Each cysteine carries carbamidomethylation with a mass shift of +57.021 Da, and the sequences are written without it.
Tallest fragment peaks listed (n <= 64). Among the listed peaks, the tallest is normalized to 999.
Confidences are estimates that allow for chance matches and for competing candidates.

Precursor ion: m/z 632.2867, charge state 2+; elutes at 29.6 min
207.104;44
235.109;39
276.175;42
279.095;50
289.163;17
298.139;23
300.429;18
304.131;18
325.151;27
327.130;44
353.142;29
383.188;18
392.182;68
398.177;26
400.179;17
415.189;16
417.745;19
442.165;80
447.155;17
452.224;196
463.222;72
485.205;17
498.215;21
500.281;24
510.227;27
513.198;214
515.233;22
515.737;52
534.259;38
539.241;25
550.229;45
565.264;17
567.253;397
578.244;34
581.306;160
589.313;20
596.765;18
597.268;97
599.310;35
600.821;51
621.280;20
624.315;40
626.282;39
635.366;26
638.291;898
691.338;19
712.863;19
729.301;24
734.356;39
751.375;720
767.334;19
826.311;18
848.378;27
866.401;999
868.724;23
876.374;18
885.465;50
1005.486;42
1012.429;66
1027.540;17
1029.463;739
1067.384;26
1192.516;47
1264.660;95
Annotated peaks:
* 235.109 = b2
* 279.095 = internal YD
* 289.163 = y2
* 392.182 = internal YDL
* 398.177 = b3
* 452.224 = y3
* 463.222 = internal YDLA
* 485.205 = a4
* 513.198 = b4
* 515.233 = y8 2+
* 550.229 = y4-NH3
* 567.253 = y4
* 596.765 = y9 2+
* 626.282 = b5
* 638.291 = y5
* 734.356 = y6-NH3
* 751.375 = y6
* 848.378 = y7-H2O
* 866.401 = y7
* 1012.429 = y8-NH3
* 1029.463 = y8
* 1192.516 = y9
Top candidate: AYYDLADYNR
How sure: high, 99%
Other contenders: n/a
PTMs: none | Monoisotopic mass: 1262.5568 Da | Cleavages seen: 8 of 9 | Precursor neutral mass: 1262.559 Da | Order taken from the database: N9-R10

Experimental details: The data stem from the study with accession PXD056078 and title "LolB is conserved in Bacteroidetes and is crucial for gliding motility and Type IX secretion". The specimen is from Flavobacterium johnsoniae. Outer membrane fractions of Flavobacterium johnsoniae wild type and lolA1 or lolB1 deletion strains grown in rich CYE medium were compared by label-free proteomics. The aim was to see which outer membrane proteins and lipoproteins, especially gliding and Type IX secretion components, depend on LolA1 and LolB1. The peptides come from proteins digested with trypsin. MS instrument: timsTOF Pro.